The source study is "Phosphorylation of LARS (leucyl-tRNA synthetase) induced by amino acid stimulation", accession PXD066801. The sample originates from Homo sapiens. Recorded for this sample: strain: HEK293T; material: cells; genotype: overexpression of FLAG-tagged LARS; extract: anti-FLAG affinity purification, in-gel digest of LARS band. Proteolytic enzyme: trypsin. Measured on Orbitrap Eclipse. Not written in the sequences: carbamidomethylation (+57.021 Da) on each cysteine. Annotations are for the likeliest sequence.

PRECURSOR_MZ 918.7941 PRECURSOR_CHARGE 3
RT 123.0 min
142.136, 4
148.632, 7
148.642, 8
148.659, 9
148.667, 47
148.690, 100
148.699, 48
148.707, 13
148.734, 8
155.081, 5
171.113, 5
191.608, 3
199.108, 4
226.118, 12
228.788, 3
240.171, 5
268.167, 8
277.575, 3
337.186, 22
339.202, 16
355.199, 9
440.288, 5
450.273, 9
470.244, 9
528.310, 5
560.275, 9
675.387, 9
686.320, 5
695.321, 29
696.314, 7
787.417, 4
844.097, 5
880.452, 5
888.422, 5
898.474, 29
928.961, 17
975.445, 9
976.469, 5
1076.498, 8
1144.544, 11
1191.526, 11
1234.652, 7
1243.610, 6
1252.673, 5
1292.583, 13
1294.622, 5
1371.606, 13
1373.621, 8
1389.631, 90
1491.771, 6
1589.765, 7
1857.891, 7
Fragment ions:
mz,ion
528.310,y5
888.422,y8
975.445,y9
1076.498,y10
1191.526,y11
1292.583,y12
1389.631,y13
695.321,y13^2
1589.765,y15
928.961,y18^2
560.275,b5
898.474,b8
1252.673,b12
1371.606,y13-H2O
686.320,y13-H2O^2
880.452,b8-H2O
1234.652,b12-H2O
268.167,internal IPG
339.202,internal PQI
355.199,internal PGIS
Match: MSLVEPQIPGISIPTDTSNMDLNGPK
Probability: 0.90
Alternative assignments: none close
Mods: none | Theoretical neutral mass: 2753.3616 Da | Mass error: -0.4 ppm | Share of listed intensity explained: 43% | Protein match: Exosome complex exonuclease RRP44 (DIS3, Q9Y2L1) | Taxon: Homo sapiens | Measured neutral mass: 2753.360 Da | Residues the ladder does not order: M1-E5, P6-I8, P9-I11, N19-D21, L22-K26